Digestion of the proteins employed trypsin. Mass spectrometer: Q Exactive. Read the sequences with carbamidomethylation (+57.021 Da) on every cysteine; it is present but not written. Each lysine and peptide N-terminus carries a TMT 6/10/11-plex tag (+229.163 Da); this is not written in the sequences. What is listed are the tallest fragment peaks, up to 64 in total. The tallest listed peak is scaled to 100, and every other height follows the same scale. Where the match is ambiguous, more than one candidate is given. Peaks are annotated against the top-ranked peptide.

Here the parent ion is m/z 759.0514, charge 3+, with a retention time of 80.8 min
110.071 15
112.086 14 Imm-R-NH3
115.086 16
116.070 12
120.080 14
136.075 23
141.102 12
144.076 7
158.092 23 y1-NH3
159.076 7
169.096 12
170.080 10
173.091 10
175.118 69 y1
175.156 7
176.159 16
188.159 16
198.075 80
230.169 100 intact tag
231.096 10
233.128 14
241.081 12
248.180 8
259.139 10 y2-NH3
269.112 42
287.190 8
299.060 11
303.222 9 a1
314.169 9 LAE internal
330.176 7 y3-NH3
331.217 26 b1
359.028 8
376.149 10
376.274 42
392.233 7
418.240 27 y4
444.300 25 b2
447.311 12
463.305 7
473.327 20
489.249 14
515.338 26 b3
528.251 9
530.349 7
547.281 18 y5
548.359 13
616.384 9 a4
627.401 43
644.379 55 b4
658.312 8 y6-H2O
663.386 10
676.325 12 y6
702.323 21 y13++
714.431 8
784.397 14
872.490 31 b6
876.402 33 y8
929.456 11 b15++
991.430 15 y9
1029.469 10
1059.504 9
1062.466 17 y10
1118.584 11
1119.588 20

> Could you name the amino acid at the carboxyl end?
Arginine (R)

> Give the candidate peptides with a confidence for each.
TLAEIN[Deamidated]ANRADAEEEAATR - confident

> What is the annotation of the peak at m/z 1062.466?
The identity of the m/z 1062.466 peak is y10: the last 10 residues (ADAEEEAATR), charge 1+.

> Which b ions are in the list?
b1, b2, b3, b4, b6 and b15.

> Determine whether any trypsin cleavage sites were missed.
1 in total, after R9.